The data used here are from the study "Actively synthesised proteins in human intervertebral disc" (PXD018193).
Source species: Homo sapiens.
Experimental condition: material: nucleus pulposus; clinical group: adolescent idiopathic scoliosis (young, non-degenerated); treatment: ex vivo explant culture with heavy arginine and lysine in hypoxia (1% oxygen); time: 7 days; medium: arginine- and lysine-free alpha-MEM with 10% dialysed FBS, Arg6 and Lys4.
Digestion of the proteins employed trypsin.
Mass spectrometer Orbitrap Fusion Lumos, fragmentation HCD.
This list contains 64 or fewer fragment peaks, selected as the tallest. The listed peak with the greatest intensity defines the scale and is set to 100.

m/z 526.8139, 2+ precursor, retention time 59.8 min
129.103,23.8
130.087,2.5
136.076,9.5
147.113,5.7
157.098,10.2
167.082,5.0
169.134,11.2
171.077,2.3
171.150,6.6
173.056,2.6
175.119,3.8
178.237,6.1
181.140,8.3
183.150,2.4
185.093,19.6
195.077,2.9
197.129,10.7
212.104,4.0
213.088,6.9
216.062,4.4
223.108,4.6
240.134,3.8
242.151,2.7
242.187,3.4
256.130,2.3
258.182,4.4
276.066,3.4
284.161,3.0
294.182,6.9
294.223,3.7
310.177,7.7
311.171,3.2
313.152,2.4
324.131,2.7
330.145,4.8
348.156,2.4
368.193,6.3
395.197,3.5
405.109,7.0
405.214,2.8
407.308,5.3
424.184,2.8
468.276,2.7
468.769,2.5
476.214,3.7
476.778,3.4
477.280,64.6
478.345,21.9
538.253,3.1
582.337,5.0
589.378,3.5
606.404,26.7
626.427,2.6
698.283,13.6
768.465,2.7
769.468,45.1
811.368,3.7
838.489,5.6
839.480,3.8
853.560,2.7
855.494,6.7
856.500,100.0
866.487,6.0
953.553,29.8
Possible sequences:
1. VPSYQALLR[+6.0201] (99%)
PTMs: a heavy SILAC label on R9
Molecular formula: C42[13C]6H79N13O13
Calculated monoisotopic mass: 1051.6122 Da
Explained intensity: 68%
Bonds covered: 8 of 8
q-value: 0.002
Observed mass: 1051.613 Da
Assignments:
181.140: y1
294.223: y2
407.308: y3
478.345: y4
606.404: y5
769.468: y6
856.500: y7
953.553: y8
477.280: y8 2+
197.129: b2
284.161: b3
589.378: y5-NH3
838.489: y7-H2O
839.480: y7-NH3
468.276: y8-H2O 2+
468.769: y8-NH3 2+
169.134: a2
157.098: PS-CO internal
167.082: PS-H2O internal
185.093: PS internal
330.145: PSY-H2O internal
348.156: PSY internal
476.214: PSYQ internal
136.076: Y immonium